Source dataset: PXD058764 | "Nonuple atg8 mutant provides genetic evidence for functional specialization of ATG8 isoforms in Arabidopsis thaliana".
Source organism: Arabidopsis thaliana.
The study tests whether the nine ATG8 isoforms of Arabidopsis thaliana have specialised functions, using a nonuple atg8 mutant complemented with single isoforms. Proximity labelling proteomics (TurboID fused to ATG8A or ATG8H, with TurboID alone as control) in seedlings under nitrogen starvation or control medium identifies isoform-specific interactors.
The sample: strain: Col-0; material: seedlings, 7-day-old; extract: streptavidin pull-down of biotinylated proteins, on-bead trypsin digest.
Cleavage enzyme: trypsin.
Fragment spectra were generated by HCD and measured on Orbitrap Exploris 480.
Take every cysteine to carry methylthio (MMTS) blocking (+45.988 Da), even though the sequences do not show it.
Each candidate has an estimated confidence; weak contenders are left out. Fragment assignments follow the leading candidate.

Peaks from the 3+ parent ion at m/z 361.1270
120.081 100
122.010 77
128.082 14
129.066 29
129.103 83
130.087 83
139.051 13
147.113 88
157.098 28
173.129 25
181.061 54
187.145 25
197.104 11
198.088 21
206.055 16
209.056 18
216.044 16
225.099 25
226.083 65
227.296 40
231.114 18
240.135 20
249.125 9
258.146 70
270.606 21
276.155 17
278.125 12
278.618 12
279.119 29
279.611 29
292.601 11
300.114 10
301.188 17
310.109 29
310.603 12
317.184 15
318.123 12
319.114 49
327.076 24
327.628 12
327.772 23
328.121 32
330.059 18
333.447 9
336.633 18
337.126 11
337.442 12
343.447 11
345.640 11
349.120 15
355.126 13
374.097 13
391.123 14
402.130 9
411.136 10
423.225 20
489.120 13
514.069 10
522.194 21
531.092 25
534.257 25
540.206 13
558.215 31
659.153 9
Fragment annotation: 120.081 -> imm. F | 147.113 -> y1 | 129.103 -> y1-H2O | 130.087 -> y1-NH3 | 258.146 -> y2-H2O | 226.083 -> b2-NH3 | 534.257 -> y4-NH3 | 225.099 -> b2-H2O | 531.092 -> b4 | 423.225 -> y3 | 336.633 -> y5-H2O++ | 276.155 -> y2 | 355.126 -> parent-H2O+++ | 374.097 -> b3-H2O | 337.126 -> y5-NH3++ | 345.640 -> y5++ | 411.136 -> y6-H2O++ | 514.069 -> b4-NH3 | 659.153 -> b5
Likeliest peptide: QNCDQFEK and an aluminium ion in place of three protons (+23.958 Da), position not fixed by the fragments (prob. 0.90)
Protein match: Albumin (ALB, P02769)